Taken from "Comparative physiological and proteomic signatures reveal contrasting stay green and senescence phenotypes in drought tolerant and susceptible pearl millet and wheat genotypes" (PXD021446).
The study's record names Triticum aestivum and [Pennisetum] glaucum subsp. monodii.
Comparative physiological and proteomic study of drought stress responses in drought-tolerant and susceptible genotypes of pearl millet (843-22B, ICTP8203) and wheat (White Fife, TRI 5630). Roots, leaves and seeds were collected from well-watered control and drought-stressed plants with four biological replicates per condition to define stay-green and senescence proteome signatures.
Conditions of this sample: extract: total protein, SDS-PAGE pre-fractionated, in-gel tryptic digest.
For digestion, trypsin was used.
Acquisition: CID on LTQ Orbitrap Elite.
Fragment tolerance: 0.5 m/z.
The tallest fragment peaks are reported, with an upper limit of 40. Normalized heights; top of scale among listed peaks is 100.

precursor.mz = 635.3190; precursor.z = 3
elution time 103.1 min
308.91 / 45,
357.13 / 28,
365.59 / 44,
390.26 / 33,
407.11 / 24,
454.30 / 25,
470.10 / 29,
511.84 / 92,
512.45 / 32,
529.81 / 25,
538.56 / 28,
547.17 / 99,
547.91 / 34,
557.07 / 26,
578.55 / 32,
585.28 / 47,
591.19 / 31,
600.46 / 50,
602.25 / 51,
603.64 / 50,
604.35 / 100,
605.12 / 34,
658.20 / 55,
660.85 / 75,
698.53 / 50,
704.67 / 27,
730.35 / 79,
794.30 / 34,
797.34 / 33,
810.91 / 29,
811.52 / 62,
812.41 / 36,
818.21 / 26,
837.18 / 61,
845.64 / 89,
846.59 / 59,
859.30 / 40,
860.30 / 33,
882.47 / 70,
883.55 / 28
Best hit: DVADALLLAYENPEASGR
Estimated confidence: 0.99
Theoretical neutral mass: 1902.9323 Da
Explained intensity: 40%
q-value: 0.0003
Neutral mass: 1902.935 Da
Residues whose order the peaks leave open: D1-V2, A3-L6, N12-E14, A15-S16, G17-R18
Ion assignments: y4 at 390.26; y9^2+ at 511.84; y10^2+ at 547.17; b6 at 585.28; y7 at 730.35; b8 at 811.52; b8 isotope at 812.41; b16^2+ at 837.18; y16^2+ at 845.64; y8 at 859.30; b9 at 882.47; b9 isotope at 883.55